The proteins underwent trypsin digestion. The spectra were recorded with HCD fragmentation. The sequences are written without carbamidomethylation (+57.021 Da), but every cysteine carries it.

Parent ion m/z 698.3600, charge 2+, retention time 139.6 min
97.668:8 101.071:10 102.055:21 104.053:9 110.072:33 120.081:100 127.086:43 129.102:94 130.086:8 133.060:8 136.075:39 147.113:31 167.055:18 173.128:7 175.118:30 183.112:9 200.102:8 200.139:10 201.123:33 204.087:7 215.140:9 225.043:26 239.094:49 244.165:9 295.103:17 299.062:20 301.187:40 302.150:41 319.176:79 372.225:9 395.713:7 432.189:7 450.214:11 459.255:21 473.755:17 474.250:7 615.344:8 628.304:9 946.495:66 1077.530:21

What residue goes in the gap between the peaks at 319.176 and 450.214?
The gap is 131.038, which matches methionine (M), residue mass 131.040.

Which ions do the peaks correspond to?
| m/z | ion |
|---|---|
| 104.053 | Imm-M |
| 120.081 | Imm-F |
| 129.102 | y1-H2O |
| 130.086 | y1-NH3 |
| 147.113 | y1 |
| 301.187 | y3 |
| 302.150 | b2-NH3 |
| 319.176 | b2 |
| 372.225 | y4 |
| 450.214 | b3 |
| 459.255 | y5 |
| 473.755 | y10^2+ |
| 615.344 | y7 |
| 946.495 | y10 |
| 1077.530 | y11 |

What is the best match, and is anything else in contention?
* (+43.01)-FKMPSFGVSAPGK (99%)

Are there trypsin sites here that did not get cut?
The number of missed sites is 1: after K2.

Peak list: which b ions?
b2 and b3.

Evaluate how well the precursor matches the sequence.
The calculated value is m/z 698.3581, and the resulting error is +2.7 ppm.